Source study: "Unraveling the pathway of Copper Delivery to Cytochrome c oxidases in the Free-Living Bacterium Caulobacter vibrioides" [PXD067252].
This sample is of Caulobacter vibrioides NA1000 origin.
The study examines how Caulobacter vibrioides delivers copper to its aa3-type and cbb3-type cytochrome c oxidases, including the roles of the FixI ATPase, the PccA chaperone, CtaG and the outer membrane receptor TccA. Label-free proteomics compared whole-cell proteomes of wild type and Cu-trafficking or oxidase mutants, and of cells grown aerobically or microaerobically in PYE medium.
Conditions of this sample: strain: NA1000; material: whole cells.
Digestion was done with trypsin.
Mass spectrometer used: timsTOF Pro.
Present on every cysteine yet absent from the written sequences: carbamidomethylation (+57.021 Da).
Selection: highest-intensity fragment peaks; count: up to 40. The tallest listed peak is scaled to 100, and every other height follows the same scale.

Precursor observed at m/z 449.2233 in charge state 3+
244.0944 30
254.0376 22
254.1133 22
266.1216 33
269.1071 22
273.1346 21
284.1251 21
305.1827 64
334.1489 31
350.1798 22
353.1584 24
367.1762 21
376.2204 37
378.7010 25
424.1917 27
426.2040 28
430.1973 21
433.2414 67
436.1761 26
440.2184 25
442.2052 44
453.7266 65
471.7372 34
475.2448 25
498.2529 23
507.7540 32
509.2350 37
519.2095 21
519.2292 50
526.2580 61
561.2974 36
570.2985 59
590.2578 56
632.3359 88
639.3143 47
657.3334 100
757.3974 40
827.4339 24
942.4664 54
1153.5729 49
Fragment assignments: 305.1827 = y3 +TGK | 376.2204 = y4 +A | 433.2414 = y5 +G | 570.2985 = y6 +H | 657.3334 = y7 +S | 378.7010 = y8^2 +V | 827.4339 = y9 +A | 942.4664 = y10 +D | 471.7372 = y10^2 | 519.2292 = b5 | 590.2578 = b6 +A | 498.2529 = y11-H2O^2 | 244.0944 = internal GAD | 353.1584 = internal SHGA | 367.1762 = internal HGAT
Possible peptides:
1. KM(ox)GADAVSHGATGK | confident, 99%
PTMs: oxidation on M2; Precursor error: +1.8 ppm; Intensity explained: 44%; Bonds covered: 8 of 13; Precursor neutral mass: 1344.648 Da; Residues the ladder does not order: K1-A4, T12-K14